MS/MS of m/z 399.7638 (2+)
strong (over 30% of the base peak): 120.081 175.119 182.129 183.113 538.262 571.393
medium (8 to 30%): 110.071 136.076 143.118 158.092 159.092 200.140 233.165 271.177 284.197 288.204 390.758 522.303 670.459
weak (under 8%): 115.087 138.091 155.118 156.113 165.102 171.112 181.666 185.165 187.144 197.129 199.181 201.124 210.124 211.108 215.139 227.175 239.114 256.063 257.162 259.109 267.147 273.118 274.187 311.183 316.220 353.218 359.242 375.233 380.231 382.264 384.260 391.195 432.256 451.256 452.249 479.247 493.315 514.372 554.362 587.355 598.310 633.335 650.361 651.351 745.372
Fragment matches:
internal GL-CO 143.118
y(1)-NH3 158.092
internal GL 171.112
y(1) 175.119
internal LI-CO 199.181
a(2) 200.140
b(2)-H2O 210.124
b(2)-NH3 211.108
internal LI 227.175
a(3) 257.162
b(3)-H2O 267.147
y(2)-NH3 271.177
internal GLI 284.197
y(2) 288.204
b(4)-H2O 380.231
y(3)-NH3 384.260
precursor-H2O²⁺ 390.758
b(5)-H2O 493.315
y(4) 514.372
y(5)-NH3 554.362
y(5) 571.393
y(6) 670.459
First choice: QVGLILR [99%]
Modifications: none
Molecular formula: C36H67N11O9
Theoretical neutral mass: 797.5123 Da
Precursor error: +0.9 ppm
Intensity explained: 45%
Measured neutral mass: 797.513 Da
Residues the ladder does not order: none

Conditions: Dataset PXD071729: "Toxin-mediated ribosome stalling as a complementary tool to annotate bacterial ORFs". Sample from Mycobacterium tuberculosis H37Rv. The protease here was trypsin. Acquired on Orbitrap Eclipse.